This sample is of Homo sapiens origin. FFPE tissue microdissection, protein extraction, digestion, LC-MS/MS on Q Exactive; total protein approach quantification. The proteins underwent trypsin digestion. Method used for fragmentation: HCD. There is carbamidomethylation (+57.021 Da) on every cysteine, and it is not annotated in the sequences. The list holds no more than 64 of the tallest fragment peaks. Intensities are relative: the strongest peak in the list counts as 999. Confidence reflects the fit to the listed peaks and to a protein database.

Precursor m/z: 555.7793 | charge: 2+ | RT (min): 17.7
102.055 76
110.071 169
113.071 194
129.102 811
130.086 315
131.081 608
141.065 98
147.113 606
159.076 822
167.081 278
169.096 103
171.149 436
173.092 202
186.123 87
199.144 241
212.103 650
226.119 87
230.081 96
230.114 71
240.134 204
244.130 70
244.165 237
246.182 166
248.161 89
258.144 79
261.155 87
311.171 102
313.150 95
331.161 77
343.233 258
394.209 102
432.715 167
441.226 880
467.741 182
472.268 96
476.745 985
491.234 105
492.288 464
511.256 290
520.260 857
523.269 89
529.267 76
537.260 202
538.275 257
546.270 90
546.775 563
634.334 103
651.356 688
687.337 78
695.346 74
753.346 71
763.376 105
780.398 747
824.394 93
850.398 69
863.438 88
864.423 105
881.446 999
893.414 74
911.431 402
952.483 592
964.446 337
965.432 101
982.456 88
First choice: ASATEARYNK
Probability correct: 99%
PTMs: none; Chemical formula: C46H75N15O17; Theoretical neutral mass: 1109.5465 Da; Precursor mass error: -2.2 ppm; Explained intensity: 70%; Bond coverage: 8 of 9; Source protein: Huntingtin-interacting protein 1-related protein (HIP1R, O75146); Taxon: Homo sapiens; Observed mass: 1109.544 Da
Labelled peaks: y1 at 147.113 | y2 at 261.155 | y5 at 651.356 | y6 at 780.398 | y7 at 881.446 | y7++ at 441.226 | y8 at 952.483 | y8++ at 476.745 | y9++ at 520.260 | b2 at 159.076 | b3 at 230.114 | b4 at 331.161 | b7 at 687.337 | b8 at 850.398 | b9 at 964.446 | y1-H2O at 129.102 | y1-NH3 at 130.086 | y2-NH3 at 244.130 | y5-NH3 at 634.334 | y6-NH3 at 763.376 | y7-H2O at 863.438 | y7-NH3 at 864.423 | y7-NH3++ at 432.715 | y8-H2O++ at 467.741 | y9-H2O++ at 511.256 | b2-H2O at 141.065 | b3-H2O at 212.103 | b4-H2O at 313.150 | a2 at 131.081 | p-H2O++ at 546.775 | int(AT) at 173.092 | imm. E at 102.055